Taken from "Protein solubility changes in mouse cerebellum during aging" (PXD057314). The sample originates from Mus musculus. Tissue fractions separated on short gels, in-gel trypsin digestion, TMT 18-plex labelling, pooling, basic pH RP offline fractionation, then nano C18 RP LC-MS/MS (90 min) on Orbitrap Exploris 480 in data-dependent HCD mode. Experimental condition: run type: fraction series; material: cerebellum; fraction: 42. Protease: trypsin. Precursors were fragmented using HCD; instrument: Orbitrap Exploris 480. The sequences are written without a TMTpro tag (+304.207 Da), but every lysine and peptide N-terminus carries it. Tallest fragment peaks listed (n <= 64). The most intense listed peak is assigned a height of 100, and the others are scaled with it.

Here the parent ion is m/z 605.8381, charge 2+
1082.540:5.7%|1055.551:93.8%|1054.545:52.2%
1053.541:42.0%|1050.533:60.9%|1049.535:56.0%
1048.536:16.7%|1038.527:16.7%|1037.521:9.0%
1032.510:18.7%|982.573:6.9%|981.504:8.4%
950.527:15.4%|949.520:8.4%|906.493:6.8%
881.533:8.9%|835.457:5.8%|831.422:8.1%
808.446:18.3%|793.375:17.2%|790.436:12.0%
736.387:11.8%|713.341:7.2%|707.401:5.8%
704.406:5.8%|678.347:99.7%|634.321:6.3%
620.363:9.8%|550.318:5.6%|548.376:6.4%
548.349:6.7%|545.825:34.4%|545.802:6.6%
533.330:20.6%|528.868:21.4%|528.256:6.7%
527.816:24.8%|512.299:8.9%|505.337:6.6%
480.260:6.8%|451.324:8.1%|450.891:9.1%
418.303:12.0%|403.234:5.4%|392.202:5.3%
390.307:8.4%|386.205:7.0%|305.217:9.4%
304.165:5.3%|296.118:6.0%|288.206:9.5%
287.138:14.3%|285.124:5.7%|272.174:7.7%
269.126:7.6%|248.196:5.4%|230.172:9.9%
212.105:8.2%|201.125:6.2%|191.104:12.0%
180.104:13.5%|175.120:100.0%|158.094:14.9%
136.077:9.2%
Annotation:
175.120: y1 +R
304.165: y2 +E
403.234: y3 +V
678.347: y6 +SST
793.375: y7 +D
418.303: b1 +I
533.330: b2 +D
620.363: b3 +S
707.401: b4 +S
808.446: b5 +T
158.094: y1-NH3
287.138: y2-NH3
386.205: y3-NH3
790.436: b5-H2O
390.307: a1
505.337: a2
305.217: intact tag
Proposed sequence: IDSSTVER (99%)
Modified residues: only the fixed ones; Monoisotopic mass: 1209.6526 Da; Matched intensity: 34%; Bonds covered: 7 of 7; Source protein: Ataxin-1 (Atxn1, P54254); Location: 586-593; Protein's organism: Mus musculus; Precursor neutral mass: 1209.662 Da; Residues whose order the peaks leave open: none